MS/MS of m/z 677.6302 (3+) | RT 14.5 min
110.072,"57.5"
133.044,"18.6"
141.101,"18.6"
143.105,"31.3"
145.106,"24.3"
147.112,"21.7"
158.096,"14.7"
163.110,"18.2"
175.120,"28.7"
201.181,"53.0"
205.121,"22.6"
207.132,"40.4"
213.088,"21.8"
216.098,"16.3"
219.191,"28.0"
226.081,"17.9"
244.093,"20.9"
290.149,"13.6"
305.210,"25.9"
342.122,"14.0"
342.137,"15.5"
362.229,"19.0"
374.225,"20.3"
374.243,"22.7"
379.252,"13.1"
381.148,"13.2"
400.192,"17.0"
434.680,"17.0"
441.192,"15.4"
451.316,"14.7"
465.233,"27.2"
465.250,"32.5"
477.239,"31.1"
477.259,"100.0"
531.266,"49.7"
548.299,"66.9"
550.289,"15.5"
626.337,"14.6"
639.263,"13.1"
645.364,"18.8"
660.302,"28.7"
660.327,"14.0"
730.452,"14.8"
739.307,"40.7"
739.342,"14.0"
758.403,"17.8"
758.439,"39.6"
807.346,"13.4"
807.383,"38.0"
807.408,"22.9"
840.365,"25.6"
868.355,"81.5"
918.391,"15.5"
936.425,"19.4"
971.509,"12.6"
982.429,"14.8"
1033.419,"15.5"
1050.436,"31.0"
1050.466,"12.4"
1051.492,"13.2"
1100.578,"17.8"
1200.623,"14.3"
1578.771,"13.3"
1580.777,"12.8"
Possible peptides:
  (itraq8)-C(cam)C(cam)NELNEFENNQR 0.99
Modifications: an iTRAQ 8-plex tag on the N-terminus, carbamidomethylation on C1 and carbamidomethylation on C2; Formula: C74[13C]7H127N26[15N]O30S2; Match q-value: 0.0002; Neutral mass: 2029.869 Da; Residues whose order the peaks leave open: C2-N3, N10-Q12
Identified fragments: 175.120: y1, 531.266: y4, 660.302: y5, 807.383: y6, 936.425: y7, 1050.466: y8, 465.250: b1, 739.307: b3, 868.355: b4, 158.096: y1-NH3, 400.192: y3-NH3, 918.391: y7-H2O, 1033.419: y8-NH3, 840.365: a4, 133.044: immonium C(cam)

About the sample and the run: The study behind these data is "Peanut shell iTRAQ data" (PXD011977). Derived from Arachis hypogaea. Sample conditions: run type: fraction series; material: shell; extract: high-pH reversed-phase peptide fraction; itraq channels: mixed treatment conditions. Protease: trypsin. Recorded on TripleTOF 5600.